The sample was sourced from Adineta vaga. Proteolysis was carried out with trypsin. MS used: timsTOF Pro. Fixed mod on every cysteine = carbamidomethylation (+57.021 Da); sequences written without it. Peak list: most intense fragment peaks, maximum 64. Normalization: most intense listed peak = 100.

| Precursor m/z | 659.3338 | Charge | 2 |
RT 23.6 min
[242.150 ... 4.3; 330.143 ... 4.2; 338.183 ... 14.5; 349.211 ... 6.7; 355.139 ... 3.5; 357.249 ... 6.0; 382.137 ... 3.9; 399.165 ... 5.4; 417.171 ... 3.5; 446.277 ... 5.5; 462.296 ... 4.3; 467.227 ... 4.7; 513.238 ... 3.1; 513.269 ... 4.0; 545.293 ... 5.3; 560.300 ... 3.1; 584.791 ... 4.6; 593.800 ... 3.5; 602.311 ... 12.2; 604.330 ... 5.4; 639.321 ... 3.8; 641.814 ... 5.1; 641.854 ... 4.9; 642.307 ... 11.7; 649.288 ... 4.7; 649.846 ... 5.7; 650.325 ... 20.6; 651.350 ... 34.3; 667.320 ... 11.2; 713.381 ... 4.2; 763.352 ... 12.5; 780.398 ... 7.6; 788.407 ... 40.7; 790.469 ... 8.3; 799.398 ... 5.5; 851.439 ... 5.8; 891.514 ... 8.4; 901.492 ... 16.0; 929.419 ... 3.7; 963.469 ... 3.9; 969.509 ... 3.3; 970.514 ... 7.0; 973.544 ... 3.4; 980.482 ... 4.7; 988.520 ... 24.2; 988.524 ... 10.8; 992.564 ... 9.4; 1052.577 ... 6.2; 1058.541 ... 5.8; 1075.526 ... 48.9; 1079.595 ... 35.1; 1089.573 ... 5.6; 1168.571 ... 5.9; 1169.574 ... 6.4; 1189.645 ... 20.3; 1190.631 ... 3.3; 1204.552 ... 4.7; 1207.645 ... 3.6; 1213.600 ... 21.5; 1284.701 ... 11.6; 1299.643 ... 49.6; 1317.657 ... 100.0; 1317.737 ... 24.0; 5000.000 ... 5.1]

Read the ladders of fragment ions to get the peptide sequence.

Charge 2+ and m/z 659.3338 put the neutral mass of the precursor at 1316.653 Da.

y ladder as read from the C-terminus, with water plus a proton (19.018) as the base:
y2 338.183: +319.165 = tentatively R + Y, order unknown
y3 467.227: +129.044 = E
y5 651.350: +184.123 = tentatively A + L/I, order unknown
y6 788.407: +137.057 = H
y7 901.492: +113.085 = L/I
y8 988.520: +87.028 = S
y9 1089.573: +101.053 = T
Intact peptide (MH+) less the final y ion: 228.09 = tentatively M + P, or N + N, order unknown

The b-ion series, read from the N-terminus, with a start of 1.007 (one proton):
b? 330.143: +329.136 = a gap, left open
b? 417.171: +87.028 = S
b? 667.320: +250.149 = tentatively H + L/I, order unknown
b? 780.398: +113.078 = L/I
b? 851.439: +71.041 = A
b? 980.482: +129.043 = E
(MH+ - H2O) less the final b ion: 319.17 = tentatively R + Y, order unknown

From these steps alone: <228.09>TSLHLAE<319.165>. Mass does not tell L from I, so L stands for either.

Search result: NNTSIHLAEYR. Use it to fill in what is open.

The gap of 228.09 is NN, calculated 228.086.
The gap of 319.165 is YR, calculated 319.164.
The whole peptide comes to 1316.647 Da, against 1316.653 measured.

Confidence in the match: high, 99%
Ions assigned: b3 330.143; y2 338.183; b4-H2O 399.165; b4 417.171; y3 467.227; y9++ 545.293; y10-NH3++ 593.800; y10++ 602.311; a6 639.321; precursor-H2O++ 650.325; y5 651.350; b6 667.320; b7 780.398; y6 788.407; b8 851.439; y7 901.492; y8-H2O 970.514; b9 980.482; y8 988.520; y9 1089.573; precursor 1317.657
Probably mixed in: KHSQFIGYPIK, charge 2, m/z 659.37; its peaks: y3 357.249; y9 1052.577; b9 1058.541; y10 1189.645